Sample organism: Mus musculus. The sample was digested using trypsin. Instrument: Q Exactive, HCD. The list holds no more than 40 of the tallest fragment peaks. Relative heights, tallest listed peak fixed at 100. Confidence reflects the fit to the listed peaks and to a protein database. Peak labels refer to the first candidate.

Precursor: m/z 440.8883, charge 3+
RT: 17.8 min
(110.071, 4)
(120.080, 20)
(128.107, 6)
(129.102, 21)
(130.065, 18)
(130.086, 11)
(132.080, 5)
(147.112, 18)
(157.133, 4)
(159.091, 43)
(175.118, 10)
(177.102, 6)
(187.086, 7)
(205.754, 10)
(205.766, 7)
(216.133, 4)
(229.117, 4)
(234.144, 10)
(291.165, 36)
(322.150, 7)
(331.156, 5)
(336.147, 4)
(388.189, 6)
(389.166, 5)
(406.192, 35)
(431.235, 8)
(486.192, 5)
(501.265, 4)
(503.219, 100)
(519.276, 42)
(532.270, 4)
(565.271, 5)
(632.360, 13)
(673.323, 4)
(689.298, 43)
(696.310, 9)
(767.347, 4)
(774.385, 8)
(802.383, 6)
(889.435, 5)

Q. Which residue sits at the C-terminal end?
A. Lysine (K).

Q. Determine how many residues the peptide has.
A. Its length is 12 residues.

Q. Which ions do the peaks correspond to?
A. y1 (147.11) | y2 (234.14) | y3 (291.17) | y4 (406.19) | y5 (519.28) | y6 (632.36) | b4 (388.19) | b5 (503.22) | b6 (689.30) | b7 (802.38) | y1-H2O (129.10) | y1-NH3 (130.09) | y2-H2O (216.13) | y4-NH3 (389.17) | y5-H2O (501.27) | b5-NH3 (486.19) | b6-H2O++ (336.15) | a7 (774.39) | int. LN(deam) (229.12) | Imm-W (159.09)

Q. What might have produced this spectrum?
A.
  RSGSDWILN(deam)GSK (prob. 99%)

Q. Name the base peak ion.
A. m/z 503.219 is b5: the first 5 residues (RSGSD), charge 1+.

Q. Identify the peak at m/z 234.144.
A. The peak at m/z 234.144 comes from y2, that is, the last 2 residues (SK), charge 1+.

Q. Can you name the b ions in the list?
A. b4, b5, b6 and b7.

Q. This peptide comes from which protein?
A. Long-chain specific acyl-CoA dehydrogenase, mitochondrial (Acadl, P51174), residues 190 to 201.